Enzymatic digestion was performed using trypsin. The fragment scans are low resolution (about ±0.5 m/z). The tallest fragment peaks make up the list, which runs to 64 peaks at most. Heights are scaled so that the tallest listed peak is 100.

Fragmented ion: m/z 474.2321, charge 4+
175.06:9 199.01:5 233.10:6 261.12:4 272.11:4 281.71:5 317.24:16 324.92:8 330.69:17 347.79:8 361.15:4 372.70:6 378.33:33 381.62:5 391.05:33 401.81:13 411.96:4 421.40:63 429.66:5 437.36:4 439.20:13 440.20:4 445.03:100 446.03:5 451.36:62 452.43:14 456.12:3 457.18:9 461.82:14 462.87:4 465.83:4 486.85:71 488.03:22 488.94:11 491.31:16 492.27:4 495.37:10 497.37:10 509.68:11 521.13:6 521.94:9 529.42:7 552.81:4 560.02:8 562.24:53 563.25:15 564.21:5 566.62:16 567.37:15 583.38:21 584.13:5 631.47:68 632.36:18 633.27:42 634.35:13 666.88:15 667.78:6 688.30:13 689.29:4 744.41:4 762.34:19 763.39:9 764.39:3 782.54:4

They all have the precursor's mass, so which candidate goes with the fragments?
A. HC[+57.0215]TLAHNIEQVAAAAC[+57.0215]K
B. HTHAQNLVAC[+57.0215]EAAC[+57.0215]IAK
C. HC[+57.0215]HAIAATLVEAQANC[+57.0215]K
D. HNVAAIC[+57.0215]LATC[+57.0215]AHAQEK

Selected: B, HTHAQNLVAC[+57.0215]EAAC[+57.0215]IAK. How many b and y ions does each candidate match? 7 for A, 25 for B, 7 for C and 5 for D.

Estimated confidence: near certain
Ions assigned: 317.24 y6++; 378.33 b10+++; 401.81 b7++; 421.40 b11+++; 445.03 b12+++; 451.36 b8++; 461.82 y8++; 486.85 b9++; 491.31 y4; 492.27 y4 13C; 497.37 y9++; 562.24 y5; 563.25 y5 13C; 566.62 b10++; 583.38 b16+++; 631.47 b11++; 633.27 y6; 634.35 y6 13C; 666.88 b12++; 744.41 y7-H2O; 762.34 y7; 763.39 y7 13C; 782.54 b14++